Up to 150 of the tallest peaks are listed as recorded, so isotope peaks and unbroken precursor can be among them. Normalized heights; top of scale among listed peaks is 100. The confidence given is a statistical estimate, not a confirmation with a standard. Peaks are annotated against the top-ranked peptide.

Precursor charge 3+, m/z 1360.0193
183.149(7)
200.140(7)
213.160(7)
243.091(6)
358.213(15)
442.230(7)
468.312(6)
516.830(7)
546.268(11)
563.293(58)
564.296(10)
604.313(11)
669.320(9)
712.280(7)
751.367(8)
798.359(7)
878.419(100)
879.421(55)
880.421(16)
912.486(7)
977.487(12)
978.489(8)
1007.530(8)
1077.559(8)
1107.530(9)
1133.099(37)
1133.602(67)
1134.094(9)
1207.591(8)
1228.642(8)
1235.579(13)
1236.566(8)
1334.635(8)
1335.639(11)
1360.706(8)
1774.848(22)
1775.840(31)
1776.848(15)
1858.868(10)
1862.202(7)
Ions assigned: 200.140 a2 | 213.160 int. LV | 358.213 int. FPL | 442.230 int. VNDL | 546.268 y5-NH3 | 563.293 y5 | 564.296 y5 13C | 604.313 int. PLFVM(+15.99) | 751.367 y14-H2O++ | 878.419 y8 | 879.421 y8 13C | 880.421 y8 13C2 | 912.486 b8 | 977.487 y9 | 978.489 y9 13C | 1235.579 y11 | 1334.635 y12 | 1335.639 y12 13C | 1774.848 y17 | 1775.840 y17 13C | 1776.848 y17 13C2
Top candidate: NLVQENTLTVNDLVFPLFVM(+15.99)PGTNAVEEVPSMPGSFR
ID confidence: 0.60
Other possibilities: another sequence or form [0.40]

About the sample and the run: Species of origin: Chlorobaculum tepidum TLS. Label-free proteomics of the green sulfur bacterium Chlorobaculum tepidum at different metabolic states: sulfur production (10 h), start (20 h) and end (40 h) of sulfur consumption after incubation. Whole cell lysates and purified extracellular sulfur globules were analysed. Sample details: material: whole cell lysate; time: 20 hours post incubation. Peptides were produced with trypsin as the protease. Peptides were fragmented with HCD.